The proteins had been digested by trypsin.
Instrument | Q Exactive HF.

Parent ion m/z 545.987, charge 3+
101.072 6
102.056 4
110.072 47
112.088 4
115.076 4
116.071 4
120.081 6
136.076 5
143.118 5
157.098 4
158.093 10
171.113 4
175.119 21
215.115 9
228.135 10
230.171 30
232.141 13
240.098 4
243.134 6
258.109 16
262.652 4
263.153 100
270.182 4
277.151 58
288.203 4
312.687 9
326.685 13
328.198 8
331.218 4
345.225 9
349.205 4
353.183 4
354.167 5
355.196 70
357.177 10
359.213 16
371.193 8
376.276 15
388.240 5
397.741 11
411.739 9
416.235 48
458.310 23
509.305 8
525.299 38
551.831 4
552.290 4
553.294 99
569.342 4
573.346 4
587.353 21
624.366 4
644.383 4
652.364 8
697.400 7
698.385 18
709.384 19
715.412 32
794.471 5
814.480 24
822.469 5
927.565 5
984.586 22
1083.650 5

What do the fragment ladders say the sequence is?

From precursor m/z 545.987 and charge 3+, the neutral mass comes to 1634.939 Da.

y series, C-terminal end first, starting from the mass of water plus a proton (19.018):
y1 175.119: +156.101 = R
y2 232.141: +57.022 = G
y3 345.225: +113.084 = L/I
y4 458.310: +113.085 = L/I
y5 587.353: +129.043 = E
y6 715.412: +128.059 = Q
y7 814.480: +99.068 = V
y8 927.565: +113.085 = L/I
y9 984.586: +57.021 = G
y10 1083.650: +99.064 = V
Mass difference, last y ion to MH+: 552.30 = a gap that could be H + W, after taking off the terminal +229.16

Stepping through the b ions from the N-terminus, beginning from a proton (1.007):
b1 359.213: +358.206 = E with the terminal +229.16
b2 416.235: +57.022 = G
b3 553.294: +137.059 = H
b4 652.364: +99.070 = V
b5 709.384: +57.020 = G
b6 822.469: +113.085 = L/I

This spectrum was matched to [+229.1629]-EGHVGLVQELLGR, which has a computed mass of 1634.931 Da. The steps do not tell L from I, so the letters chosen there are not shown by the ladders.

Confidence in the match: firm, 99%
Annotated peaks:
101.072  imm(Q)
102.056  imm(E)
110.072  imm(H)
112.088  imm(R-NH3)
143.118  int GL-CO
157.098  int VG
158.093  y(1)-NH3
171.113  int GL
175.119  y(1)
215.115  y(2)-NH3
228.135  int VQ
230.171  cleaved tag
232.141  y(2)
240.098  int QE-H2O
243.134  int EL
258.109  int QE
270.182  int VGL
277.151  b(3)++
326.685  b(4)++
328.198  y(3)-NH3
331.218  a(1)
345.225  y(3)
349.205  y(6)-H2O++
353.183  int QEL-H2O
355.196  b(5)++
357.177  int VQE
359.213  b(1)
371.193  int QEL
388.240  a(2)
411.739  b(6)++
416.235  b(2)
458.310  y(4)
525.299  b(8)++
553.294  b(3)
569.342  y(5)-H2O
587.353  y(5)
624.366  a(4)
652.364  b(4)
697.400  y(6)-H2O
698.385  y(6)-NH3
709.384  b(5)
715.412  y(6)
794.471  a(6)
814.480  y(7)
822.469  b(6)
927.565  y(8)
984.586  y(9)
1083.650  y(10)